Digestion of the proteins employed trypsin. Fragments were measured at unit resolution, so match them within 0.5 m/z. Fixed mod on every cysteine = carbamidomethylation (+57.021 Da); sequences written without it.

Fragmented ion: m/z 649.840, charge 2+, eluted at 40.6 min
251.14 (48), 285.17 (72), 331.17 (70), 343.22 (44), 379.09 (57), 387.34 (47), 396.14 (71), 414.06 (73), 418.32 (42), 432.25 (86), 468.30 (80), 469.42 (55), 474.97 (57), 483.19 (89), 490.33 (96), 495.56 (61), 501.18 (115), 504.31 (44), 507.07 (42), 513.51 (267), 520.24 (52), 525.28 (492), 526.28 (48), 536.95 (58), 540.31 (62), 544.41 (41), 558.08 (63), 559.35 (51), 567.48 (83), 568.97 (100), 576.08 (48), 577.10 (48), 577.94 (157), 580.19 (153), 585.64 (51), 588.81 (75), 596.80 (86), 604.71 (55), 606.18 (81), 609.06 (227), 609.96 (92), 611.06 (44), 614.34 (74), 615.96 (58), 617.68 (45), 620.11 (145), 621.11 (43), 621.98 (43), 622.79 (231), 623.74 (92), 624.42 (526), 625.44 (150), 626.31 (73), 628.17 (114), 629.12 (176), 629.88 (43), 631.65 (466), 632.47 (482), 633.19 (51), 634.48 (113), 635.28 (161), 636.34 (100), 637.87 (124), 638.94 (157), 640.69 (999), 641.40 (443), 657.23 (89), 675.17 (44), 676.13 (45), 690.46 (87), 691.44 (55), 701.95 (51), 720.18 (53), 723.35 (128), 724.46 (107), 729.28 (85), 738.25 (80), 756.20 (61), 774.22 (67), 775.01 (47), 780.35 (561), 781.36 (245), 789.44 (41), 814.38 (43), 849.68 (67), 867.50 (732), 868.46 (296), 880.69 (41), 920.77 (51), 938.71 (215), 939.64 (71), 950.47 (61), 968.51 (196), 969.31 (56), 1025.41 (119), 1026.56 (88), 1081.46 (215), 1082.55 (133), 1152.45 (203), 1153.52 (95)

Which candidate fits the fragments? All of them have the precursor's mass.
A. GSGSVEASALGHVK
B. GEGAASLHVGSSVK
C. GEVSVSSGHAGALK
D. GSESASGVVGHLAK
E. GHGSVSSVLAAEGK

D, that is, GSESASGVVGHLAK. Compare the matched b and y ions: 6 for A, 6 for B, 10 for C, 21 for D and 8 for E.

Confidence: near certain, 99%
Annotated peaks: 640.69 is prec-H2O 2+, 867.50 is y9, 780.35 is y8, 624.42 is y6, 525.28 is y5, 868.46 is y9 iso1, 513.51 is y11 2+, 781.36 is y8 iso1, 938.71 is y10, 1081.46 is b12, 1152.45 is b13, 968.51 is b11, 577.94 is y12 2+, 625.44 is y6 iso1, 1082.55 is b12 iso1, 723.35 is y7, 1025.41 is y11, 501.18 is b6-H2O, 1153.52 is b13 iso1, 657.23 is b8-H2O, 1026.56 is y11 iso1, 432.25 is b5, 468.30 is y4, 414.06 is b5-H2O, 939.64 is y10 iso1, 331.17 is y3, 774.22 is b9, 950.47 is b11-H2O, 969.31 is b11 iso1, 576.08 is b7, 526.28 is y5 iso1, 675.17 is b8, 343.22 is b4-H2O